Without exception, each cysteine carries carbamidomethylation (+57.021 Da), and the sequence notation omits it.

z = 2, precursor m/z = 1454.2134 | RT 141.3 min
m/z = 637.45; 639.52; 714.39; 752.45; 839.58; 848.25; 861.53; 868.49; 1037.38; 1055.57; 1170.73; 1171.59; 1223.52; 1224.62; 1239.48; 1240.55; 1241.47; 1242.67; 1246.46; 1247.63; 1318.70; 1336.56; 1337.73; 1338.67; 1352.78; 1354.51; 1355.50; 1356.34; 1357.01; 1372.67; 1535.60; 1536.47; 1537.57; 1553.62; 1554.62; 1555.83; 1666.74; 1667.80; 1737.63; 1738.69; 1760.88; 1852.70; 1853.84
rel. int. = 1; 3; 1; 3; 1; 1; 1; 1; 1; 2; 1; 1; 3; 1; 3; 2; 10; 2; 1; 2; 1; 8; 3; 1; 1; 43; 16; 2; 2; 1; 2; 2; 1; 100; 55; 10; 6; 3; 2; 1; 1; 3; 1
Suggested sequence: DPLAIEIDSTDALPPIEQQFYETSSK (0.90)
Calculated mass: 2906.4073 Da
Bonds covered: 7 of 25
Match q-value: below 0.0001
From protein: ATP-dependent RNA helicase DbpA (dbpA, P21693)
Neutral mass: 2906.412 Da
Peaks accounted for: 639.52 (b(6)); 752.45 (b(7)); 1223.52 (b(12)-H2O); 1224.62 (b(12)-H2O isotope); 1241.47 (b(12)); 1246.46 (y(10)); 1336.56 (b(13)-H2O); 1337.73 (b(13)-H2O isotope); 1354.51 (b(13)); 1355.50 (b(13) isotope); 1553.62 (y(13)); 1554.62 (y(13) isotope); 1666.74 (y(14)); 1667.80 (y(14) isotope); 1737.63 (y(15)); 1738.69 (y(15) isotope); 1852.70 (y(16)); 1853.84 (y(16) isotope)

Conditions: Sample: Escherichia coli. The protease used was trypsin. MS2 spectra: CID, acquired on LTQ Orbitrap Elite. The fragment scans are low resolution (about ±0.5 m/z).